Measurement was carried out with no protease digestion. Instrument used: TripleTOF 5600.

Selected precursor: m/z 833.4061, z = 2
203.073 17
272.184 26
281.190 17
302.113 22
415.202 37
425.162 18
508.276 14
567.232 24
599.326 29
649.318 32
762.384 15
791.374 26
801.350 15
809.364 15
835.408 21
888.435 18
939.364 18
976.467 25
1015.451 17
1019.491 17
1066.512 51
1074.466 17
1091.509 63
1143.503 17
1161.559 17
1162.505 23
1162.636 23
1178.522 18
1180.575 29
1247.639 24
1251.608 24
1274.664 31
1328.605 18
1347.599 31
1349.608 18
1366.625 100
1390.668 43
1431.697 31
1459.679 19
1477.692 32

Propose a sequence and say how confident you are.
IWDANGSRDFLDSLG [confident, 99%]

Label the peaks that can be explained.
y(10) = 1066.512, y(11) = 1180.575, y(12) = 1251.608, y(13) = 1366.625, b(3) = 415.202, b(9) = 1015.451, b(10) = 1162.505, b(12) = 1390.668, b(13) = 1477.692, y(13)-NH3 = 1349.608, b(13)-H2O = 1459.679, a(2) = 272.184

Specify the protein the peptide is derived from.
Thymidylate synthase (TYMS, P04818), residues 108 to 122.

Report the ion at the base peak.
Ion y(13) is the peak at m/z 1366.625: the last 13 residues (DANGSRDFLDSLG), charge 1+.

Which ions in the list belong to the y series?
y10, y11, y12 and y13.

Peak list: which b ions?
b3, b9, b10, b12 and b13.